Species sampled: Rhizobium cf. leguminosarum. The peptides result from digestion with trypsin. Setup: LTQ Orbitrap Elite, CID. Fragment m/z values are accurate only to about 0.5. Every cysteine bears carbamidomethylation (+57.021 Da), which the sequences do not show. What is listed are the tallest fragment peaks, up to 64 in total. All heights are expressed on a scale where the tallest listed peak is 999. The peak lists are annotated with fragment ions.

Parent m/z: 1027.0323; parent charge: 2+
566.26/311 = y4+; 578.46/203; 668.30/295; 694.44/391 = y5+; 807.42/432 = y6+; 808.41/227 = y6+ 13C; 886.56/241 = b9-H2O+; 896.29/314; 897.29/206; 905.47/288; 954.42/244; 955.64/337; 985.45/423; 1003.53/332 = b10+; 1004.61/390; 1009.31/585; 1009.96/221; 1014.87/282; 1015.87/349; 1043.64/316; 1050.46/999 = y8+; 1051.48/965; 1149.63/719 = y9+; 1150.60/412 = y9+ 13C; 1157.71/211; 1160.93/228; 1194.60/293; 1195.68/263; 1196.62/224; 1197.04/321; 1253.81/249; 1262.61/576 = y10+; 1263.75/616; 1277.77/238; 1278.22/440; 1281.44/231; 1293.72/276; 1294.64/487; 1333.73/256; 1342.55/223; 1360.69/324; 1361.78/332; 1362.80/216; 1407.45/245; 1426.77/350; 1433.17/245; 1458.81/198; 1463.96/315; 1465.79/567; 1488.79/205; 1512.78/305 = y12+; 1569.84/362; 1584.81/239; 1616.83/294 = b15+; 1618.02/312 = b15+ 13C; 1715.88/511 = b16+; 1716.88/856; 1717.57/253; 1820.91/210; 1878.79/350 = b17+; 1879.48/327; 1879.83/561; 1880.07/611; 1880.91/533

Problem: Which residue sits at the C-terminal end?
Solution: R = arginine.

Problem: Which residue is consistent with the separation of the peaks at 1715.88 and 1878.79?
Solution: With a residue mass of 163.06, tyrosine (Y) matches the gap of 162.91.

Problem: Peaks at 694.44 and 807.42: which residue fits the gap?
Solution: With a residue mass of 113.08, leucine or isoleucine (L/I) matches the gap of 112.98.

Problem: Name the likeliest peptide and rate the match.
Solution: GVEALASYLVNEIQEVYR
ID confidence: confident, 99%